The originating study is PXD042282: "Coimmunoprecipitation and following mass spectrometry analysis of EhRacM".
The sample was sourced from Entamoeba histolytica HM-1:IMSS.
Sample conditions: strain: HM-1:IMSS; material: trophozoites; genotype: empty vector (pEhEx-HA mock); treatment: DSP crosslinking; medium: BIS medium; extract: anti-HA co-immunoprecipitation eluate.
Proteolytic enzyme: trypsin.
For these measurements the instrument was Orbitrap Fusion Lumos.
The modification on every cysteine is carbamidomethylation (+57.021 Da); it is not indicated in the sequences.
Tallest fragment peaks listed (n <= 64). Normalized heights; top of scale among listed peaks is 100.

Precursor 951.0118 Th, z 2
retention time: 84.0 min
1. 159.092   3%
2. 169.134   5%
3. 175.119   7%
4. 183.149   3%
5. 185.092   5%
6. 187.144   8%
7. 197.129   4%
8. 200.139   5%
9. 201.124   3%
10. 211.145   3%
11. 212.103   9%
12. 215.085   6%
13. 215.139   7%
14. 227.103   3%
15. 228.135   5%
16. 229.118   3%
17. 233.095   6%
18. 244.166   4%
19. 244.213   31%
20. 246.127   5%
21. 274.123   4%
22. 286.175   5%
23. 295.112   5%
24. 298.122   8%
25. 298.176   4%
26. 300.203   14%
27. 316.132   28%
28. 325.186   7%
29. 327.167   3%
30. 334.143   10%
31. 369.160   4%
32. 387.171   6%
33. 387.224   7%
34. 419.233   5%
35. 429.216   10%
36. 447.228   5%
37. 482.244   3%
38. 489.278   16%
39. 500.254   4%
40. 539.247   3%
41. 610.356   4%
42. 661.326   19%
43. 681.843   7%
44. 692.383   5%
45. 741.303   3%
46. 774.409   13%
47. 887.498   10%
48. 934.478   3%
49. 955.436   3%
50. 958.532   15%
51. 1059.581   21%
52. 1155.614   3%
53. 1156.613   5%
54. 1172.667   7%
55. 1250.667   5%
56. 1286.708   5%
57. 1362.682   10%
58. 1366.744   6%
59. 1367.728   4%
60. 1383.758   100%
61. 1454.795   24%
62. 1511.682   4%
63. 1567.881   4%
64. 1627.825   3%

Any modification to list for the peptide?
Negative.

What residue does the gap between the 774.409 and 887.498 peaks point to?
With a residue mass of 113.084, leucine or isoleucine (L/I) matches the gap of 113.089.

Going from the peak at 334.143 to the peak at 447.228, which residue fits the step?
A gap of 113.085 fits leucine or isoleucine (L/I), residue mass 113.084.

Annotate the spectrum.
y1 175.119
y5 489.278
y7 661.326
y8 774.409
y9 887.498
y10 958.532
y11 1059.581
y12 1172.667
y13 1286.708
y14 1383.758
y14^2 692.383
y15 1454.795
y16 1567.881
b2 233.095
b3 334.143
b4 447.228
y14-NH3 1366.744
b2-H2O 215.085
b3-H2O 316.132
b4-H2O 429.216
b5-H2O 500.254
a4 419.233
int. TI-CO 187.144
int. TI-H2O 197.129
int. NL-CO 200.139
int. PN 212.103
int. TI 215.139
int. NL 228.135
int. TIA 286.175
int. PNL 325.186
int. TTIA 387.224
int. PNLTAL 610.356

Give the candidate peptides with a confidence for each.
  MTTIAPNLTALIGDSVGAR (high, 99%)

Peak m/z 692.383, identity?
That peak, m/z 692.383, is y14^2: the last 14 residues (PNLTALIGDSVGAR), charge 2+.

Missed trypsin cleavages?
Zero.

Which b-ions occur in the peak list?
b2, b3 and b4.

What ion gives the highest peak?
m/z 1383.758 represents y14, namely the last 14 residues (PNLTALIGDSVGAR), charge 1+.